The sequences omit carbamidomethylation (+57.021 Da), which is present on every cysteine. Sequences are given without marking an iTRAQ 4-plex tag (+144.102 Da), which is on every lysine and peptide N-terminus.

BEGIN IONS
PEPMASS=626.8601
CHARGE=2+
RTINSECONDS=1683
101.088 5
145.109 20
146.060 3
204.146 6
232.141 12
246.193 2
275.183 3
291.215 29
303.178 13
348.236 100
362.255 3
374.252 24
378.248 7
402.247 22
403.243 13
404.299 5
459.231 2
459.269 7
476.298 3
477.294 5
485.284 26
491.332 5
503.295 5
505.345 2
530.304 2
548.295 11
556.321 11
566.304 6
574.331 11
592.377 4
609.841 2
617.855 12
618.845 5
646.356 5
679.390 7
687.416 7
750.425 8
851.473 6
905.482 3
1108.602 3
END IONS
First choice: SALSCVISK
ID confidence: 99%
Modifications: only the fixed ones
Formula: C48[13C]6H97N13[15N]2O16S
Calculated mass: 1251.7100 Da
Cleavages seen: 6 of 8
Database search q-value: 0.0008
Protein: Tyrosine-protein kinase BAZ1B (BAZ1B, Q9UIG0)
Residues: 493-501
Assigned peaks:
145.109 tag ion
204.146 a1
232.141 b1
275.183 a2
291.215 y1
303.178 b2
378.248 y2
485.284 b4-H2O
491.332 y3
503.295 b4
617.855 p-H2O²⁺
750.425 y5

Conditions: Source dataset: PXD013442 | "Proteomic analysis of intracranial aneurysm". Sample organism: Homo sapiens. Recorded for this sample: material: brain vessel tissue; groups in itraq mix: control and three intracranial aneurysm subgroups (pooled). Proteolytic enzyme: trypsin. Precursors were fragmented using HCD; instrument: LTQ Orbitrap.